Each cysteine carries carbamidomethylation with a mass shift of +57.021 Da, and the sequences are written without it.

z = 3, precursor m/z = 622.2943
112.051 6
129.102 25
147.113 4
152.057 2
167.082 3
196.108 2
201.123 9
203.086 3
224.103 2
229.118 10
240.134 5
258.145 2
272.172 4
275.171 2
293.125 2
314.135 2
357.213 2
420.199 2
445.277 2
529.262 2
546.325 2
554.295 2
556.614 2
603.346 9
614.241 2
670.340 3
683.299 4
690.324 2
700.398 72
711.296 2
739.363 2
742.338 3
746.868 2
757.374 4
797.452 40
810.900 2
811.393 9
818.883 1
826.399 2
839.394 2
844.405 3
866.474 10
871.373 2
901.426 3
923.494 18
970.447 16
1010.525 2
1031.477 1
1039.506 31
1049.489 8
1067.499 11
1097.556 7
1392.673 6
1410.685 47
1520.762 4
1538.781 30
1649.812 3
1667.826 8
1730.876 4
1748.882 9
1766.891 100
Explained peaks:
147.113 y1
275.171 y2
445.277 y4
546.325 y5
603.346 y6
700.398 y7
797.452 y8
818.883 y16++
229.118 b2
357.213 b3
670.340 b6
757.374 b7
844.405 b8
901.426 b9
129.102 y1-H2O
258.145 y2-NH3
866.474 y9-H3PO4
923.494 y10-H3PO4
1010.525 y11-H3PO4
1097.556 y12-H3PO4
1410.685 y15-H3PO4
1538.781 y16-H3PO4
1667.826 y17-H3PO4
739.363 b7-H2O
826.399 b8-H2O
970.447 b10-H3PO4
1067.499 b11-H3PO4
690.324 b15-H3PO4++
746.868 b16-H3PO4++
810.900 b17-H3PO4++
201.123 a2
314.135 internal PSE
554.295 internal PGTGLQ
Possible identities: {"VEKPSESSGS[Phospho]PPGTGLQK": "high, 99%"}
Molecular formula: C75H126N21O32P | Calculated mass: 1863.8615 Da | Precursor error: -0.3 ppm | Matched intensity: 61% | Bonds covered: 13 of 17 | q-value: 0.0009 | Residues the ladder does not order: V1-E2, P4-E6, G15-L16

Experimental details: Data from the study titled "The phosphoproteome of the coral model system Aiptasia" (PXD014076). Sample species: Exaiptasia diaphana. Sample conditions: material: whole anemones; extract: TiO2 phosphopeptide enrichment after high pH fractionation. Digested with trypsin. Fragment m/z values are singly charged equivalents where a charge could be assigned, and as recorded otherwise.